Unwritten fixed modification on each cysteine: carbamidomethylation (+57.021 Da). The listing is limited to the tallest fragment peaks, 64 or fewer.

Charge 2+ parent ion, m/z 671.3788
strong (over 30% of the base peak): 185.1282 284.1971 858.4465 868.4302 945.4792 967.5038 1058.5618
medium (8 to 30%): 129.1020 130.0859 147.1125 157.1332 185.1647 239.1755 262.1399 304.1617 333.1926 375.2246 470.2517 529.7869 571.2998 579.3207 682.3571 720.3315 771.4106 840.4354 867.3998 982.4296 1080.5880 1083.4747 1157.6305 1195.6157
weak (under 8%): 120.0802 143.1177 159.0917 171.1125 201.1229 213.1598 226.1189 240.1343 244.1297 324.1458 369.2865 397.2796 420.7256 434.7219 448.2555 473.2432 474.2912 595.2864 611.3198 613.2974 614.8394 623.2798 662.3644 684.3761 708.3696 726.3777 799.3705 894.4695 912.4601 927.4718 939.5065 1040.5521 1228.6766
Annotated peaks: 129.1020 y1-H2O, 130.0859 y1-NH3, 143.1177 AV-CO internal, 147.1125 y1, 157.1332 a2, 159.0917 imm. W, 171.1125 AV internal, 185.1282 b2, 185.1647 VL-CO internal, 201.1229 LS internal, 213.1598 VL internal, 284.1971 b3, 324.1458 HW internal, 333.1926 y2, 369.2865 a4, 397.2796 b4, 420.7256 y7-H2O++, 470.2517 y3, 473.2432 y8++, 529.7869 y9++, 571.2998 y4, 579.3207 y10++, 614.8394 y11++, 684.3761 y5, 771.4106 y6, 840.4354 y7-H2O, 858.4465 y7, 927.4718 y8-H2O, 945.4792 y8, 1040.5521 y9-H2O, 1058.5618 y9, 1157.6305 y10, 1228.6766 y11
Hits: {"LAVLSSSLTHWK": "near certain"}
Modifications: none | Chemical formula: C62H100N16O17 | Precursor error: -1.6 ppm | Bonds covered: 11 of 11 | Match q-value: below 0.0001 | Protein match: Ragulator complex protein LAMTOR1 (LAMTOR1, Q6IAA8) | Position in protein: 92-103 | Taxon: Homo sapiens | Measured neutral mass: 1340.743 Da | Residues whose order the peaks leave open: none
Apparently also in the isolation window: GTVTDFPGFDER/2 at m/z 670.81, with 304.1617 y2, 623.2798 y5, 720.3315 y6, 867.3998 y7, 982.4296 y8, 1083.4747 y9

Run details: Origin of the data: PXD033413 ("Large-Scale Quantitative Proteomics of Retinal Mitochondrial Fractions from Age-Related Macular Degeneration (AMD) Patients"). Source species: Homo sapiens. Recorded for this sample: material: retinal pigment epithelium, organelle-enriched fraction; clinical group: no AMD (Minnesota Grading System stage 1). Enzymatic digestion was performed using trypsin. Spectra were acquired on Orbitrap Fusion Lumos.